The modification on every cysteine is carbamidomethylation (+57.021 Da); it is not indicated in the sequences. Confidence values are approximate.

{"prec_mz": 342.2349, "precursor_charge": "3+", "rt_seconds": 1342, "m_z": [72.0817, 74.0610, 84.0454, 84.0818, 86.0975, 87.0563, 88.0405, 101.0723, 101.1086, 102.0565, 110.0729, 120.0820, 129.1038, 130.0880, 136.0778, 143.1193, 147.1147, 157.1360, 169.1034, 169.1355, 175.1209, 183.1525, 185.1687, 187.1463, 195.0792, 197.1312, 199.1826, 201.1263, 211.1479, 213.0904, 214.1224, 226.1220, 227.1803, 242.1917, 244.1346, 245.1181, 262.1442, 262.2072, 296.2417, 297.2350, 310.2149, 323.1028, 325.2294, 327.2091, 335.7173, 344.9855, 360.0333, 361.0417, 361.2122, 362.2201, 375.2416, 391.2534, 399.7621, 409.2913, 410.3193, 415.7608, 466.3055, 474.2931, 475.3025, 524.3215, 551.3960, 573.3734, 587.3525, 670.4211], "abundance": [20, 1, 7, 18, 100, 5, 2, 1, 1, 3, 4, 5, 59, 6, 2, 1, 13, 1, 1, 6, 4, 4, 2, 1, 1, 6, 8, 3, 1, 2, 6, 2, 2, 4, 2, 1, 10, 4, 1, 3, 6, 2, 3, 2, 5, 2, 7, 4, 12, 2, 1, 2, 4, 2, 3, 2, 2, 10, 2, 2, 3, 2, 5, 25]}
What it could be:
1) IIKPVIVDK [very strong]
Modifications: none
Elemental formula: C49H89N11O12
Theoretical neutral mass: 1023.6692 Da
Mass error: +13.3 ppm
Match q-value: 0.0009
Protein match: Leucine zipper protein 1 (LUZP1, Q86V48)
Position in protein: 755-763
Protein's organism: Homo sapiens
Observed mass: 1023.683 Da
Order taken from the database: none
Peak labels:
- 72.0817: immonium V
- 74.0610: y1^2
- 84.0818: immonium K-NH3
- 86.0975: immonium L/I
- 88.0405: immonium D
- 101.1086: immonium K
- 129.1038: y1-H2O
- 130.0880: y1-NH3
- 147.1147: y1
- 169.1355: b3-H2O^2
- 197.1312: int(PV)
- 199.1826: a2
- 227.1803: b2
- 244.1346: y2-H2O
- 245.1181: y2-NH3
- 262.1442: y2
- 310.2149: int(PVI)
- 325.2294: int(KPV)
- 335.7173: y6^2
- 361.2122: y3
- 391.2534: y7-NH3^2
- 399.7621: y7^2
- 474.2931: y4
- 551.3960: b5
- 573.3734: y5
- 670.4211: y6

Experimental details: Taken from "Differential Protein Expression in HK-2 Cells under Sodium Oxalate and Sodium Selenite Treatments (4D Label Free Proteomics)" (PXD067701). In terms of species, the sample is from Homo sapiens. Sample details: strain: HK-2; material: cells; treatment: sodium oxalate. Digestion protease: trypsin. Instrument = Q Exactive; fragmentation = HCD.